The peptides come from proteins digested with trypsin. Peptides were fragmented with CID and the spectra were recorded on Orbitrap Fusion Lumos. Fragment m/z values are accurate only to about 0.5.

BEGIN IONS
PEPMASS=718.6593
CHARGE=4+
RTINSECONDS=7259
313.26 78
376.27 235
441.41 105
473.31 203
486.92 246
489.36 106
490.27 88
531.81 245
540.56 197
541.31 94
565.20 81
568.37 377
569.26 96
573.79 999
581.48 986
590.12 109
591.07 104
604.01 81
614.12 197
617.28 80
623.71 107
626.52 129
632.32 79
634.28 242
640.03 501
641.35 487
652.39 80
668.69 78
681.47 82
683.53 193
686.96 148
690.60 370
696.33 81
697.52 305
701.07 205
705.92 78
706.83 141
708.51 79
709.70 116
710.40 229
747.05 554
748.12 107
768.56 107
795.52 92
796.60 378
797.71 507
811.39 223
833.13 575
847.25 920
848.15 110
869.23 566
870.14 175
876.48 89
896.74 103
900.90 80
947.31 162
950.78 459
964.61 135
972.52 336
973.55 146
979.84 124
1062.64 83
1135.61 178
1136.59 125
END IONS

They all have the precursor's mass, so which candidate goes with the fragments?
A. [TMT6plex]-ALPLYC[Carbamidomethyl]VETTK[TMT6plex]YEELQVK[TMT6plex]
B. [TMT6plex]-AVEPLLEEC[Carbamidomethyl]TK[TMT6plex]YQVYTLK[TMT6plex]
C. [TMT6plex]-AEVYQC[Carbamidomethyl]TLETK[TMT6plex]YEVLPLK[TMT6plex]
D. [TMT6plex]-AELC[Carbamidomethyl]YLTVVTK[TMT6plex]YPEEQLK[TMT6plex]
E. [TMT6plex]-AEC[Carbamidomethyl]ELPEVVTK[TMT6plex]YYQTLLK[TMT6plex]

D, i.e. [TMT6plex]-AELC[Carbamidomethyl]YLTVVTK[TMT6plex]YPEEQLK[TMT6plex]. Looking at matched b and y ions, we get 5 for A, 4 for B, 3 for C, 17 for D and 5 for E.

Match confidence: very high
Explained peaks: 847.25: y10^2; 869.23: b11^2; 747.05: y8^2; 797.71: y9^2; 640.03: b9^2; 950.78: b12^2; 568.37: y7^2; 690.60: b10^2; 972.52: y6; 486.92: y6^2; 376.27: y1; 1135.61: y7; 947.31: y12^2; 973.55: y6+i; 1136.59: y7+i; 489.36: y2; 896.74: y11^2; 1062.64: b7-H2O; 681.47: b10-H2O^2; 565.20: y10^3; 617.28: y3